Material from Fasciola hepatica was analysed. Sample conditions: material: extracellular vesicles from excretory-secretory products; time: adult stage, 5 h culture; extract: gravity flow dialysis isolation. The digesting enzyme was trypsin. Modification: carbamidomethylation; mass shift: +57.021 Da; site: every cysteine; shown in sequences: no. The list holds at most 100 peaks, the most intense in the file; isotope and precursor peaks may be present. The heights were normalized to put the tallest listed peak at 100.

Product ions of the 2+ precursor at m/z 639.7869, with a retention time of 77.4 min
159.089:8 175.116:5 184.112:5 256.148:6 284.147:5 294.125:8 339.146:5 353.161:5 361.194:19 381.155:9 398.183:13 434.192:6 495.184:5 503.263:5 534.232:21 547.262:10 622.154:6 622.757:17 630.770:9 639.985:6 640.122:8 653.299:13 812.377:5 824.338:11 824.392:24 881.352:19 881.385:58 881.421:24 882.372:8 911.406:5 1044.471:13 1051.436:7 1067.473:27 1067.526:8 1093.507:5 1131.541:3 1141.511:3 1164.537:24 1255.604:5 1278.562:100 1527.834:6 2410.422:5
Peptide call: NPWGGNYEWR
P(correct): 0.99
Calculated mass: 1277.5578 Da | Precursor error: +1.2 ppm | Taxon: Fasciola hepatica | Precursor neutral mass: 1277.559 Da | Residues the ladder does not order: G4-N6, Y7-E8
Peak labels: 159.089: Imm-W, 175.116: y1, 361.194: y2, 381.155: b3-17, 398.183: b3, 534.232: y8(2+), 630.770: p-18(2+), 653.299: y4, 881.385: y7, 1067.473: y8, 1164.537: y9, 1278.562: p